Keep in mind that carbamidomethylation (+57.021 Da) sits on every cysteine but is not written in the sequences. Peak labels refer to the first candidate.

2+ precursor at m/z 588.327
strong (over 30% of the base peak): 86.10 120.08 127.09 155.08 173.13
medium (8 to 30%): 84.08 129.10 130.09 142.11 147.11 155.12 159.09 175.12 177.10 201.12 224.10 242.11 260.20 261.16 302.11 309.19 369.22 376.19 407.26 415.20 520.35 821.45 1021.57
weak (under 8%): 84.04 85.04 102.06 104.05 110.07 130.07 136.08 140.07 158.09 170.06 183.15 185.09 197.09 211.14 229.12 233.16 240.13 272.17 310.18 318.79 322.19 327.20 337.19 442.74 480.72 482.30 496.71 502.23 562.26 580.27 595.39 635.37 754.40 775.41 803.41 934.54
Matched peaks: {"147.11": "y1", "260.20": "y2", "407.26": "y3", "520.35": "y4", "635.37": "y5", "821.45": "y6", "934.54": "y7", "1021.57": "y8", "155.08": "b2", "242.11": "b3", "129.10": "y1-H2O", "130.09": "y1-NH3", "224.10": "b3-H2O", "337.19": "b4-H2O", "127.09": "a2", "173.13": "int SI-CO", "185.09": "int PS", "201.12": "int SI", "229.12": "int DL", "233.16": "int LF-CO", "261.16": "int LF", "302.11": "int WD", "376.19": "int DLF", "415.20": "int IWD", "502.23": "int SIWD", "562.26": "int WDLF", "84.08": "Imm-K-NH3", "86.10": "Imm-L/I", "120.08": "Imm-F", "159.09": "Imm-W"}
Interpretation: GPSIWDLFIK, 99%
Modifications: none; Formula: C58H86N12O14; Explained intensity: 76%; Bonds covered: 8 of 9; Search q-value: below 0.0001; Protein match: Beta-glucosidase (LOC100814740, I1KJ35); Neutral mass: 1174.639 Da

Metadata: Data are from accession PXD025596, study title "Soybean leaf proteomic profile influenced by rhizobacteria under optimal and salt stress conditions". Taxonomy: Glycine max. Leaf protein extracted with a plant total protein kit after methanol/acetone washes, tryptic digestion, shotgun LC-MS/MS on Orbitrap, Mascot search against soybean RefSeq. Conditions of this sample: material: leaf; setting: growth chamber, vermiculite; time: 28 days after planting. Protease used: trypsin. The measurements were made on Q Exactive HF.